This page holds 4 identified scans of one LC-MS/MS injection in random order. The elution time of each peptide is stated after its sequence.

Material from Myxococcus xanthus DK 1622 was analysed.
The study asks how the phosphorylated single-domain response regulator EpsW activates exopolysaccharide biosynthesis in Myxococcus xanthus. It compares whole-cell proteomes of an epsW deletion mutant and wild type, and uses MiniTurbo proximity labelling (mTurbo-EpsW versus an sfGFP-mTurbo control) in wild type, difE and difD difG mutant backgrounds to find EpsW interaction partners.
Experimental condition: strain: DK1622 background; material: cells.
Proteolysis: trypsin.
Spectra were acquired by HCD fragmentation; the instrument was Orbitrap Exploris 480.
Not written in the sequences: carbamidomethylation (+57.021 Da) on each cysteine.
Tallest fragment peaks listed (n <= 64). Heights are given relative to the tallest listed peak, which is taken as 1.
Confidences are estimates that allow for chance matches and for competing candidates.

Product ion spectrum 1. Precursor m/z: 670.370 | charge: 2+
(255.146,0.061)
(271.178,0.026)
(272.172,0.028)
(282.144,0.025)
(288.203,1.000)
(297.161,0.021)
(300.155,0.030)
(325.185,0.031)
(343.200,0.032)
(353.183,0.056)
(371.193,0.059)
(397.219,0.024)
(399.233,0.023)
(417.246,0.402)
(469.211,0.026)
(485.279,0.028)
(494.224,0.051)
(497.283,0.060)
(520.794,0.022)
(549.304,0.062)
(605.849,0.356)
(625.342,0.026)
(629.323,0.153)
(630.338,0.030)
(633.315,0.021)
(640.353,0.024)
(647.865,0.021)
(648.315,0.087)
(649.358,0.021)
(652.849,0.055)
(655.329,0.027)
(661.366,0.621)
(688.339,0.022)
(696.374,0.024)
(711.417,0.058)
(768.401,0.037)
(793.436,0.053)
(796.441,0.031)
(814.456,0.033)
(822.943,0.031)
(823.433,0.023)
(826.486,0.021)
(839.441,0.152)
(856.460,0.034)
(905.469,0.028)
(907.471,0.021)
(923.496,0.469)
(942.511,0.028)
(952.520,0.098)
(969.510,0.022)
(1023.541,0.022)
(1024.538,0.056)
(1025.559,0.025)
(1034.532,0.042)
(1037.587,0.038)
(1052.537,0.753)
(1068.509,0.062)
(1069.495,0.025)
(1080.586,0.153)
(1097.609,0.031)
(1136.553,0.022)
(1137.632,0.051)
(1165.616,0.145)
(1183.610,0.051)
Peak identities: 288.20 is y_2, 417.25 is y_3, 629.32 is y_5, 856.46 is y_7, 485.28 is y_8^2, 520.79 is y_9^2, 1097.61 is y_10, 549.30 is y_10^2, 605.85 is y_11^2, 300.16 is b_3, 371.19 is b_4, 711.42 is b_7, 923.50 is b_9, 1052.54 is b_10, 1165.62 is b_11, 271.18 is y_2-17, 399.23 is y_3-18, 768.40 is y_6-17, 839.44 is y_7-17, 952.52 is y_8-17, 1080.59 is y_10-17, 282.14 is b_3-18, 353.18 is b_4-18, 1034.53 is b_10-18, 343.20 is a_4, 1024.54 is a_10, 1137.63 is a_11, 661.37 is precursor-18^2
Match: EIGAIARPDEIR 99%
RT: 18.3 min

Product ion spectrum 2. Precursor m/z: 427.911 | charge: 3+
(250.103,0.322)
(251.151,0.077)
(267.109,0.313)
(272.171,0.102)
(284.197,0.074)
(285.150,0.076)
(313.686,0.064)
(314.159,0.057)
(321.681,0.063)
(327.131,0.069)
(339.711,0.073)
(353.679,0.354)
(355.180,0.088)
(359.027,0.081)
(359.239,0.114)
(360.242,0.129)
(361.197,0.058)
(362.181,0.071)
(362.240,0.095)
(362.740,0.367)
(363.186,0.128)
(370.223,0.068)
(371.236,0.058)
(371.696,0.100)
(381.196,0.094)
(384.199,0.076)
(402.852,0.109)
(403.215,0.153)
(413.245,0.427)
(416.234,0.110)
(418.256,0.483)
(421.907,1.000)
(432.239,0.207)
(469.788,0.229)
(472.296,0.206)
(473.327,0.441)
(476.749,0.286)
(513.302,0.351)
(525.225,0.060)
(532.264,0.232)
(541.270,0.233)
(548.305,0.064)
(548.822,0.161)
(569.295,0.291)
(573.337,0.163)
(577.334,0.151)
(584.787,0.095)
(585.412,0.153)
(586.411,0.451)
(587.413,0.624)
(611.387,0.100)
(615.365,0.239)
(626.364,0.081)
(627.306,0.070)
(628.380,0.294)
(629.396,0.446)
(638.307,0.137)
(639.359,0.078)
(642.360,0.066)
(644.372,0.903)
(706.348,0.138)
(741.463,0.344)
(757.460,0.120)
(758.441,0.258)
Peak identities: 272.17 is y_2, 339.71 is y_5^2, 413.25 is y_6^2, 469.79 is y_7^2, 513.30 is y_8^2, 548.82 is y_9^2, 577.33 is y_10^2, 548.31 is y_4-17, 327.13 is b_4-17, 421.91 is precursor-18^3
Match: QGASLFIHRPR 99%
Likely also present: VLATPVTR, charge 2, m/z 428.77; its peaks: 284.20 is b_3, 573.34 is y_5, 644.37 is y_6, 757.46 is y_7
RT: 15.6 min

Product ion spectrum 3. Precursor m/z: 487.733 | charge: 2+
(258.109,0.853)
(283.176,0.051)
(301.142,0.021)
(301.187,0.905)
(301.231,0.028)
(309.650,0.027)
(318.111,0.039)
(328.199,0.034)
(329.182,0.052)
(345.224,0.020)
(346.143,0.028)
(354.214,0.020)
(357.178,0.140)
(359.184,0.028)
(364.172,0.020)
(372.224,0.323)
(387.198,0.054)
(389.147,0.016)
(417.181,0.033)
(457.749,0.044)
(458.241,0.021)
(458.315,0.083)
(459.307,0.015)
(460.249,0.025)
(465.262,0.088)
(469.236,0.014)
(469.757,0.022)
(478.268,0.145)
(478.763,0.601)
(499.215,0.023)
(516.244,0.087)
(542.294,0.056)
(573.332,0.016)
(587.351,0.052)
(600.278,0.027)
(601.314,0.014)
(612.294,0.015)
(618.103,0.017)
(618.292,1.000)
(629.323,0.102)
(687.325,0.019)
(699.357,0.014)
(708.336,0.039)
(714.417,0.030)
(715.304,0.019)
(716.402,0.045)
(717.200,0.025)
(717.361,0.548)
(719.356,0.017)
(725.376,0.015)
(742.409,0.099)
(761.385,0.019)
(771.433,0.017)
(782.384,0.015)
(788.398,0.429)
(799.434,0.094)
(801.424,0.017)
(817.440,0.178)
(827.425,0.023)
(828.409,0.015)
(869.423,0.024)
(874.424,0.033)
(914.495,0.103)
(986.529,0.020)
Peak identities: 301.19 is y_3, 372.22 is y_4, 618.29 is y_6, 309.65 is y_6^2, 717.36 is y_7, 359.18 is y_7^2, 788.40 is y_8, 258.11 is b_3, 357.18 is b_4, 283.18 is y_3-18, 354.21 is y_4-18, 469.24 is y_5-18, 600.28 is y_6-18, 699.36 is y_7-18, 329.18 is a_4, 318.11 is int(MDA), 346.14 is int(VMD), 417.18 is int(AVMD)
Match: DAAVMDAPGK 99%
Likely also present: RTEELLGR, charge 2, m/z 487.28; its peaks: 345.22 is y_3, 387.20 is b_3, 516.24 is b_4, 587.35 is y_5, 629.32 is b_5, 742.41 is b_6, 799.43 is b_7, 817.44 is y_7
RT: 12.8 min

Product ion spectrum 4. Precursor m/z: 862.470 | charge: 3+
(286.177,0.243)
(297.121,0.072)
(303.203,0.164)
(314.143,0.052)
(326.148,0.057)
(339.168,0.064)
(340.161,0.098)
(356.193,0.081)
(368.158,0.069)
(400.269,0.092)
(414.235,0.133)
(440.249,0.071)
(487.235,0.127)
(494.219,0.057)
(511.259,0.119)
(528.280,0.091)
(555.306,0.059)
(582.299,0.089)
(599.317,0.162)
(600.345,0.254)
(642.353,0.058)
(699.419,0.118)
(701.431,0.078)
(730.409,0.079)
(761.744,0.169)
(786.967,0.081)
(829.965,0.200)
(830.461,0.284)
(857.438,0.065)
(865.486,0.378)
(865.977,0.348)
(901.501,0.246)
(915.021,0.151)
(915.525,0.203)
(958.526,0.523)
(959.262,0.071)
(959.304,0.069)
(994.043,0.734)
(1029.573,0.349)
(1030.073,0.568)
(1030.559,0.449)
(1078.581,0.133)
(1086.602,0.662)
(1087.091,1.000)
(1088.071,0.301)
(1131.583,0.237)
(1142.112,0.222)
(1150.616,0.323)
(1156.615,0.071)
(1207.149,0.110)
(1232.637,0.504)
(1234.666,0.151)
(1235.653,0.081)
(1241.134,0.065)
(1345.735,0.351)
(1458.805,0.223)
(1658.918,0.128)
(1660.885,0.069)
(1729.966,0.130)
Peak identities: 400.27 is y_3, 600.35 is y_5, 699.42 is y_6, 830.46 is y_7, 901.50 is y_8, 1131.58 is y_10, 1232.64 is y_11, 1345.74 is y_12, 1458.81 is y_13, 1658.92 is y_15, 829.97 is y_15^2, 1729.97 is y_16, 865.49 is y_16^2, 915.02 is y_17^2, 958.53 is y_18^2, 994.04 is y_19^2, 1029.57 is y_20^2, 1086.60 is y_21^2, 1150.62 is y_22^2, 1207.15 is y_23^2, 286.18 is b_3, 414.24 is b_4, 528.28 is b_5, 599.32 is b_6, 1142.11 is y_22-17^2, 511.26 is b_5-17, 582.30 is b_6-17, 356.19 is int(LQN), 915.53 is y_17^2 M+1, 1030.07 is y_20^2 M+1
Match: TALQNAASVASLLLTTEAMVAERPK 99%
RT: 43.1 min